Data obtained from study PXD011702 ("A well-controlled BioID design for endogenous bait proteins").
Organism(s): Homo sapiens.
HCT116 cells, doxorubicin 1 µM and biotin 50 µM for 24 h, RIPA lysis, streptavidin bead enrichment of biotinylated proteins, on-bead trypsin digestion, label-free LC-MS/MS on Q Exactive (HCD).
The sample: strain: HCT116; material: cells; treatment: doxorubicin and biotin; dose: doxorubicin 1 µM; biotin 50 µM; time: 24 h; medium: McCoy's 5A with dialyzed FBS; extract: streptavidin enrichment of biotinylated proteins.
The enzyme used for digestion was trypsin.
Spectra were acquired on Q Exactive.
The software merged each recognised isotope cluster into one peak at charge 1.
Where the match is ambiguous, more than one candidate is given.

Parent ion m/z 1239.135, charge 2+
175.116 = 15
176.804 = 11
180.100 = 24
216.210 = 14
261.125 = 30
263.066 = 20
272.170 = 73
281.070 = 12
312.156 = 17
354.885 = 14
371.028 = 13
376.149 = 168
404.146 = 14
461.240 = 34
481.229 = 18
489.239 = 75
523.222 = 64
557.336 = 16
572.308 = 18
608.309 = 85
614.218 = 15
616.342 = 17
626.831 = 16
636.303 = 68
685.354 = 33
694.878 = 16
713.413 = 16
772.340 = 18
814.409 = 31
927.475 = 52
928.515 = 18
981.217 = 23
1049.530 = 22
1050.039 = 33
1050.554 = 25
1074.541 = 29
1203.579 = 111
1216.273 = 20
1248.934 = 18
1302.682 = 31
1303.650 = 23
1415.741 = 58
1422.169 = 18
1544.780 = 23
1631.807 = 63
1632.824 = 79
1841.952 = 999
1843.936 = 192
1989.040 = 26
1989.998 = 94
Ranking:
#1 LM(+15.99)DLFPLSELVEFLEANEVPR (prob. 99%)
Mods: oxidation on M2; Explained intensity: 73%; Species: Homo sapiens
Annotated peaks:
* 175.12 = y1 +R
* 272.17 = y2 +P
* 685.35 = y6
* 814.41 = y7 +E
* 927.48 = y8 +L
* 1074.54 = y9 +F
* 1203.58 = y10 +E
* 1302.68 = y11 +V
* 1415.74 = y12 +L
* 1544.78 = y13 +E
* 1631.81 = y14 +S
* 1841.95 = y16 +PL
* 1989.04 = y17 +F
* 261.13 = b2 +LM(+15.99)
* 376.15 = b3 +D
* 489.24 = b4 +L
* 636.30 = b5 +F
* 312.16 = b3-CH4SO
* 461.24 = a4
* 608.31 = a5
* 263.07 = internal-M(+15.99)D
* 1632.82 = y14 isotope